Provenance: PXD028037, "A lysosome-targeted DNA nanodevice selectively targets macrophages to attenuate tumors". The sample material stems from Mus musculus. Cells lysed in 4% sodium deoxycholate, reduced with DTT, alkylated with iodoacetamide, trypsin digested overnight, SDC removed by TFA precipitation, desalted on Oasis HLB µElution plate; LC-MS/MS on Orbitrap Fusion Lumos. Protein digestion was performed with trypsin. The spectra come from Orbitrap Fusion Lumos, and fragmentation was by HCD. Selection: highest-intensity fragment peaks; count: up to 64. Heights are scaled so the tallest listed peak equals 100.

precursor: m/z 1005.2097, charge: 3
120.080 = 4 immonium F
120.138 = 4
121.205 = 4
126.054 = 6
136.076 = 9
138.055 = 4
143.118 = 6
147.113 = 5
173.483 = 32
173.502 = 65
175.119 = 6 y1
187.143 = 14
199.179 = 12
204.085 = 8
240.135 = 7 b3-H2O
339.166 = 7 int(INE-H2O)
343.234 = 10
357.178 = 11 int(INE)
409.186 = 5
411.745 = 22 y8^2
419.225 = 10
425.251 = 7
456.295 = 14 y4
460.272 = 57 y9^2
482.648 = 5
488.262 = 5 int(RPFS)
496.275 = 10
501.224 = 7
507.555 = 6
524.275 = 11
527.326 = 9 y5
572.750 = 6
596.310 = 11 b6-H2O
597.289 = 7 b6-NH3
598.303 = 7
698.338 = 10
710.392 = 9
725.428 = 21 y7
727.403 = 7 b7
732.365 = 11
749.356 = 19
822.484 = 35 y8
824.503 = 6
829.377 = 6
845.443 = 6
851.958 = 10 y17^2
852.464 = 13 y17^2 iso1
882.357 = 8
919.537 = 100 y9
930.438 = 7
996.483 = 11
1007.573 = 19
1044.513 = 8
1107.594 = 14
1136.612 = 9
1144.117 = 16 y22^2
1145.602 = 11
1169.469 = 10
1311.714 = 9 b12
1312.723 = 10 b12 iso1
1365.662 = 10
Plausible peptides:
1. LSGINEIPRPFSPPVTSNTSPPPTAPLAR	90%
Mods: none
Formula: C135H217N37O41
Intensity explained: 47%
Cleavages seen: 8 of 28
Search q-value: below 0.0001